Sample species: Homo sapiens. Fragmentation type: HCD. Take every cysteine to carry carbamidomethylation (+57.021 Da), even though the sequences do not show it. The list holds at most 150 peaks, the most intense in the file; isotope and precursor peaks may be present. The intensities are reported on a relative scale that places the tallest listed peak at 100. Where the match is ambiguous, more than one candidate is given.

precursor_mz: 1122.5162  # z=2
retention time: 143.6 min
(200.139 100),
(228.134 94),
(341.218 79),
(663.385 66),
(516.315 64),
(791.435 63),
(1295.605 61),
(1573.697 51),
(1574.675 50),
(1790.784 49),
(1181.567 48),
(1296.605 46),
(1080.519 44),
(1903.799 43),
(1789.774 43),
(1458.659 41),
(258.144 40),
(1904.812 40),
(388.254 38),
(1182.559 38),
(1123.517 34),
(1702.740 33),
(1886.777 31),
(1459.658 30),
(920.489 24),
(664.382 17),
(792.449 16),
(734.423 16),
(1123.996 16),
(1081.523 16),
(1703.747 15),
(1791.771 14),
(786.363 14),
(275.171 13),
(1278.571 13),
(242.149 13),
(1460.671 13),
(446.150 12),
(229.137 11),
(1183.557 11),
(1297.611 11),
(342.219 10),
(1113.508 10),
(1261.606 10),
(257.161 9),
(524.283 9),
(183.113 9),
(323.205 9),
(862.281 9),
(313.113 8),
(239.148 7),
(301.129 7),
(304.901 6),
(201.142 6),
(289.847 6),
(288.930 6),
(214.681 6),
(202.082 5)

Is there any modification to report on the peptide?
No.

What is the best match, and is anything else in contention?
NLLNSEDYNTCEGAFGALQK
Assignment confidence: high, 99%
Next best: none close

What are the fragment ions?
* 275.171 = y2
* 388.254 = y3
* 516.315 = y5
* 663.385 = y6
* 734.423 = y7
* 791.435 = y8
* 920.489 = y9
* 1080.519 = y10
* 1181.567 = y11
* 1295.605 = y12
* 1458.659 = y13
* 1573.697 = y14
* 1702.740 = y15
* 1789.774 = y16
* 1903.799 = y17
* 228.134 = b2
* 341.218 = b3
* 786.363 = b7
* 257.161 = y2-H2O
* 258.144 = y2-NH3
* 1278.571 = y12-NH3
* 1886.777 = y17-NH3
* 323.205 = b3-H2O
* 524.283 = b5-H2O
* 200.139 = a2
* 1113.508 = precursor-H2O++
* 202.082 = int. NS
* 242.149 = int. LQ
* 446.150 = int. NSED
* 201.142 = a2 isotope
* 229.137 = b2 isotope
* 342.219 = b3 isotope
* 1081.523 = y10 isotope
* 1296.605 = y12 isotope
* 1297.611 = y12 2nd isotope
* 1459.658 = y13 isotope
* 1460.671 = y13 2nd isotope
* 1703.747 = y15 isotope
* 1790.784 = y16 isotope
* 1904.812 = y17 isotope

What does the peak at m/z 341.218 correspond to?
The ion observed at m/z 341.218 is b3. It represents the first 3 residues (NLL), charge 1+.

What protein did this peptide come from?
Transportin-2 (TNPO2, O14787), residues 133 to 152.

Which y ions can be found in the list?
y2, y3, y5, y6, y7, y8, y9, y10, y11, y12, y13, y14, y15, y16 and y17.

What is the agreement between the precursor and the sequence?
Since the calculated m/z is 1122.5155, the error works out to +0.6 ppm.